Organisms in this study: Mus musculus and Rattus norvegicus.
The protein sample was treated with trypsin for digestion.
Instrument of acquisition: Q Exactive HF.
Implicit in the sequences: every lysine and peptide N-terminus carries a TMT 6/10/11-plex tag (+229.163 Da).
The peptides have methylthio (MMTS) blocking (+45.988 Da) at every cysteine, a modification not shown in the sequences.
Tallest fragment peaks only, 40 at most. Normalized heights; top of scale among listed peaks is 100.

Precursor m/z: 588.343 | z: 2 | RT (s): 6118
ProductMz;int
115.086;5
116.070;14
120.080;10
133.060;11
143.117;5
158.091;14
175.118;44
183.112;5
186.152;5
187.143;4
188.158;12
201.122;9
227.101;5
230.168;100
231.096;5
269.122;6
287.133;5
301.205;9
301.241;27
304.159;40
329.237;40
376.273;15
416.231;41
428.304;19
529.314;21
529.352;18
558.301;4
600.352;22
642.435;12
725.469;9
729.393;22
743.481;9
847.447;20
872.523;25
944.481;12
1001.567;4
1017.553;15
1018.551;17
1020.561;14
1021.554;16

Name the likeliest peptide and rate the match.
  VVTLTEER, 99%

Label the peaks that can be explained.
y1-NH3+ (158.091), y1+ (175.118), internal-VT-H2O (183.112), internal-VT (201.122), whole tag (230.168), internal-TE (231.096), y2-NH3+ (287.133), a1+ (301.241), y2+ (304.159), b1+ (329.237), b2+ (428.304), b3+ (529.352), b4+ (642.435), b5-H2O+ (725.469), b5+ (743.481), y7+ (847.447), b6+ (872.523), b7+ (1001.567)

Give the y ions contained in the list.
y1, y2 and y7.

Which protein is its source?
Cytochrome c oxidase subunit 4 isoform 2, mitochondrial (Cox4i2, Q91W29, Mus musculus), residues 133 to 140 (other genes whose proteins hold it: 1).

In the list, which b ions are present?
b1, b2, b3, b4, b5, b6 and b7.

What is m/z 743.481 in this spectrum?
That peak, m/z 743.481, is b5+: the first 5 residues (VVTLT), charge 1+.